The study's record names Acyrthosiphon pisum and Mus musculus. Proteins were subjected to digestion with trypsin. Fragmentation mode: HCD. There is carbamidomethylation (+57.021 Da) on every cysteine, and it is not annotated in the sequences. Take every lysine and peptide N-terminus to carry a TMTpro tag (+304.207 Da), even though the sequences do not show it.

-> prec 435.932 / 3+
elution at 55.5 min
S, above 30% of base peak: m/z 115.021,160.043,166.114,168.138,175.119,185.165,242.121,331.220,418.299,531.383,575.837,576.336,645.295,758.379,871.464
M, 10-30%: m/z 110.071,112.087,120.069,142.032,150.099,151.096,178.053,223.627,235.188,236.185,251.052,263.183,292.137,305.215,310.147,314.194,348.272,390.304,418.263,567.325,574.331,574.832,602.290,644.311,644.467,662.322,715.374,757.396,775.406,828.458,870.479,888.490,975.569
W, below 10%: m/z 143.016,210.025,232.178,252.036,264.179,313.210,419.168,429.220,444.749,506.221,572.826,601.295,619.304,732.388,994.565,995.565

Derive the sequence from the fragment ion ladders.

Since the precursor at m/z 435.932 has charge 3+, its neutral mass is 1304.774 Da.

For the y series, read from the C-terminus and start from water plus a proton (19.018):
y1 175.119: +156.101 = R
y2 331.220: +156.101 = R
y? 662.322: +331.102 = a gap of unknown composition
y? 775.406: +113.084 = L/I
y? 888.490: +113.084 = L/I
From the last y ion to the intact peptide (MH+): 417.29 = L/I with the terminal +304.21

b series from the N-terminal end, starting value H+ (1.007):
b1 418.299: +417.292 = L/I with the terminal +304.21
b2 531.383: +113.084 = L/I
b3 644.467: +113.084 = L/I
b? 975.569: +331.102 = a gap of unknown composition
Remainder from the last b ion to MH+ minus water: 312.20 = perhaps R + R

The steps fix LLL[331.102 Da]RR, where a mass stands for residues that they leave open. L is written for L/I.

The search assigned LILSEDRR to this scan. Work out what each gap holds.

SED accounts for the 331.102 gap (calc. 331.102).
Total: 1304.774 Da calculated, 1304.774 Da from the precursor.

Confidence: high
Peak identities:
ion	m/z
y1+	175.12
y2+	331.22
y2++	166.11
y3++	223.63
y5+	662.32
y6+	775.41
y7+	888.49
y7++	444.75
b1+	418.30
b2+	531.38
b3+	644.47
b6+	975.57
y2-H2O+	313.21
y2-NH3+	314.19
y3-NH3+	429.22
y5-H2O+	644.31
y5-NH3+	645.30
y6-H2O+	757.40
y6-NH3+	758.38
y7-H2O+	870.48
y7-NH3+	871.46
a1+	390.30
R-NH3 immonium	112.09
intact tag	305.22